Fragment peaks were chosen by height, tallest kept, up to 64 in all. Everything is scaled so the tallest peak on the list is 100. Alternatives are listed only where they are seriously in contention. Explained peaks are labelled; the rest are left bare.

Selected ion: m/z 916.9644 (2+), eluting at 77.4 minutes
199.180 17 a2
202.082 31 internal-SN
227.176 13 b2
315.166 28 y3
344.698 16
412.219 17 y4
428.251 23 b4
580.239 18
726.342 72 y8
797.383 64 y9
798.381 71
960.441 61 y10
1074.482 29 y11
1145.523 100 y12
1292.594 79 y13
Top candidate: LLSNLFANYAGADAPAD[Dehydrated]K
Est. probability: 0.85
Mods: dehydration on D17 | Monoisotopic mass: 1831.9105 Da | Share of listed intensity explained: 84% | Bonds covered: 10 of 17 | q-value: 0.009 | Observed mass: 1831.914 Da

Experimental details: The material is from Mus musculus. Sample conditions: material: soleus muscle fiber sarcoplasm, laser-microdissected; extract: tryptic digest. enzyme=trypsin. Instrument of acquisition: Q Exactive.